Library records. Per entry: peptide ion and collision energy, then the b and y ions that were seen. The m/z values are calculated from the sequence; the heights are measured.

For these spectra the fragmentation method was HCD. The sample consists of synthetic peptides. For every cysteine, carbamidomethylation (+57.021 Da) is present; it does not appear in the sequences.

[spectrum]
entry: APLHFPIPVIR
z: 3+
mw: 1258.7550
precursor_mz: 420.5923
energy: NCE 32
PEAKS
175.119(123) [y1]
242.666(178) [y4++]
283.658(19) [b5++]
288.203(82) [y2]
332.184(59) [b6++]
387.271(163) [y3]
419.240(36) [b4]
484.324(1000) [y4]
566.309(124) [b5]
663.361(50) [b6]
694.461(45) [y6]
776.445(27) [b7]
841.529(14) [y7]

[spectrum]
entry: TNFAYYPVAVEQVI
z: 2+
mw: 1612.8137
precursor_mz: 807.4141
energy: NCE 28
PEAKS
132.102(271) [y1]
216.098(728) [b2]
231.170(617) [y2]
363.166(1000) [b3]
434.203(493) [b4]
597.267(444) [b5]
658.377(501) [y6]
854.498(702) [y8]
1017.562(774) [y9]
1126.557(586) [b10]

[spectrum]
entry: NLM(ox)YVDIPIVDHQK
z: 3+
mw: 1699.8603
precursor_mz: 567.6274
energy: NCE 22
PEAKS
147.113(53) [y1]
228.134(186) [b2]
375.170(62) [b3]
418.735(430) [y7++]
475.277(111) [y8++]
626.326(114) [y5]
663.856(442) [y11++]
737.374(1000) [y12++]
752.328(121) [b6]
836.462(345) [y7]
865.412(128) [b7]
1064.573(40) [y9]

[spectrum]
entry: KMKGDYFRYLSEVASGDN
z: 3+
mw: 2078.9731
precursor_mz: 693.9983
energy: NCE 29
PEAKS
133.061(835) [y1]
248.088(312) [y2]
260.143(62) [b2]
305.109(134) [y3]
388.238(36) [b3]
392.141(286) [y4]
445.259(12) [b4]
463.178(116) [y5]
513.763(13) [b8++]
560.286(65) [b5]
562.247(12) [y6]
595.295(14) [b9++]
651.837(116) [b10++]
695.353(79) [b11++]
759.874(682) [b12++]
809.408(851) [b13++]
844.927(1000) [b14++]
888.443(315) [b15++]
916.954(174) [b16++]
974.467(507) [b17++]
1302.666(15) [b10]

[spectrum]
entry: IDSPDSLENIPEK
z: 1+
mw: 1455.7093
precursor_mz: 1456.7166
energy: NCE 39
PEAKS
147.113(223) [y1]
229.118(184) [b2]
276.155(203) [y2]
316.150(185) [b3]
373.208(1000) [y3]
413.203(324) [b4]
528.230(143) [b5]
615.262(182) [b6]

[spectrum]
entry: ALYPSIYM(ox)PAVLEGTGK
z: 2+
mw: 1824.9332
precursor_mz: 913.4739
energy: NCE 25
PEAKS
147.113(3) [y1]
185.128(50) [b2]
204.134(13) [y2]
305.182(4) [y3]
348.192(52) [b3]
362.203(32) [y4]
445.245(10) [b4]
491.246(22) [y5]
509.766(4) [y10++]
532.277(12) [b5]
591.297(4) [y11++]
604.330(45) [y6]
645.361(34) [b6]
647.839(7) [y12++]
691.355(5) [y13++]
703.398(10) [y7]
739.882(1000) [y14++]
774.436(4) [y8]
808.424(13) [b7]
821.413(320) [y15++]
871.488(150) [y9]
877.955(1) [y16++]
955.459(23) [b8]
1018.524(53) [y10]
1123.549(2) [b10]
1181.587(132) [y11]
1222.618(7) [b11]
1294.671(22) [y12]
1335.702(3) [b12]
1381.703(24) [y13]
1464.744(2) [b13]
1478.756(119) [y14]
1622.813(1) [b15]
1641.819(5) [y15]

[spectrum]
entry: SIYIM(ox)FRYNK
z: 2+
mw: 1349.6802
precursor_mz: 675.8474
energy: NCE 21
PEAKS
147.113(86) [y1]
201.123(187) [b2]
261.156(48) [y2]
364.187(250) [b3]
424.219(51) [y3]
437.716(15) [y6++]
477.271(71) [b4]
494.258(103) [y7++]
575.789(1000) [y8++]
580.320(63) [y4]
602.795(29) [b9++]
624.306(44) [b5]
632.331(36) [y9++]
727.389(119) [y5]
874.424(199) [y6]
927.476(31) [b7]
987.508(154) [y7]
1090.539(47) [b8]
1150.571(207) [y8]
1204.582(66) [b9]

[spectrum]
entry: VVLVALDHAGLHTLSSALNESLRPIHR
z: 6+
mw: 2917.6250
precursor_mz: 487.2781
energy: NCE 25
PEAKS
175.119(89) [y1]
199.144(502) [b2]
293.515(30) [y7+++]
312.228(70) [b3]
339.712(18) [y5++]
374.544(56) [y9+++]
396.254(163) [y6++]
411.297(16) [b4]
412.239(28) [y10+++]
439.770(674) [y7++]
488.285(128) [b10++]
504.291(613) [y8++]
522.315(58) [y4]
561.312(1000) [y9++]
562.318(199) [b17+++]
565.316(53) [y15+++]
611.003(19) [y16+++]
617.854(132) [y10++]
653.373(308) [y11++]
663.880(20) [b13++]
667.704(31) [y18+++]
691.383(36) [y19+++]
696.889(73) [y12++]
720.422(35) [b14++]
737.070(40) [y20+++]
740.405(290) [y13++]
763.938(49) [b15++]
775.412(94) [y21+++]
796.947(98) [y14++]
807.454(95) [b16++]
813.107(54) [y22+++]
836.786(27) [y23+++]
842.973(73) [b17++]
847.471(55) [y15++]

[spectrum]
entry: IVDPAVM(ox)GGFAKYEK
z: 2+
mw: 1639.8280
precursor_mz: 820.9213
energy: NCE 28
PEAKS
147.113(43) [y1]
213.160(69) [b2]
276.155(26) [y2]
328.187(94) [b3]
425.239(9) [b4]
439.219(55) [y3]
496.277(47) [b5]
523.752(13) [y9++]
567.314(26) [y4]
573.287(41) [y10++]
595.345(60) [b6]
608.805(21) [y11++]
638.351(20) [y5]
657.332(1000) [y12++]
683.347(42) [b13++]
714.845(313) [y13++]
742.380(21) [b7]
747.869(8) [b14++]
764.379(34) [y14++]
785.419(12) [y6]
799.402(6) [b8]
842.441(21) [y7]
899.462(102) [y8]
1003.492(6) [b10]
1046.498(151) [y9]
1074.529(6) [b11]
1145.566(66) [y10]
1216.603(28) [y11]
1313.656(102) [y12]
1365.687(12) [b13]
1428.683(64) [y13]
1494.730(8) [b14]